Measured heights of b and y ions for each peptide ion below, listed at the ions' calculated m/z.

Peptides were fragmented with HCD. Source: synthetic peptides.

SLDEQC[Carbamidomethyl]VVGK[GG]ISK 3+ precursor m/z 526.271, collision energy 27
147.113 10 y1
201.123 39 b2
234.145 17 y2
295.187 2 y4 2+
316.150 8 b3
323.698 4 y5 2+
347.229 13 y3
373.232 12 y6 2+
445.193 4 b4
502.781 5 y8 2+
566.811 13 y9 2+
573.251 7 b5
589.367 9 y4
631.332 5 y10 2+
646.388 100 y5
688.846 68 y11 2+
733.282 21 b6
745.457 85 y6
832.351 7 b7
844.525 17 y7
1004.556 15 y8
1132.614 2 y9
1230.578 1 b10

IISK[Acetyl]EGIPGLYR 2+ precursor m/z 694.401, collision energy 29
175.119 3 y1
227.175 18 b2
314.207 3 b3
338.182 5 y2
484.313 2 b4
508.288 4 y4
537.801 5 y9 2+
581.317 9 y10 2+
605.341 100 y5
613.356 4 b5
637.859 3 y11 2+
670.377 8 b6
718.425 6 y6
775.446 46 y7
783.461 3 b7
904.489 46 y8
1074.594 11 y9
1161.626 59 y10
1274.710 2 y11

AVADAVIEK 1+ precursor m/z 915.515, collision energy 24
147.113 3 y1
276.155 6 y2
357.177 13 b4
389.239 57 y3
428.214 47 b5
488.308 24 y4
527.282 100 b6
559.345 52 y5
640.366 60 b7
674.372 13 y6
745.409 16 y7
769.409 41 b8

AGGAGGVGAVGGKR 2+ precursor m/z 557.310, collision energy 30
175.119 10 y1
186.087 24 b3
257.124 14 b4
314.146 7 b5
371.167 14 b6
400.741 7 y9 2+
417.257 21 y4
429.251 28 y10 2+
464.770 17 y11 2+
470.236 14 b7
493.281 31 y12 2+
516.325 17 y5
521.791 28 y13 2+
587.362 10 y6
644.384 100 y7
743.452 17 y8
800.474 21 y9
857.495 45 y10

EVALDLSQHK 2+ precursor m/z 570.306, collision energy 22
229.118 60 b2
300.155 60 b3
456.251 100 y8 2+
499.262 40 y4
612.346 40 y5
727.373 100 y6
728.383 20 b7
840.457 40 y7
911.495 100 y8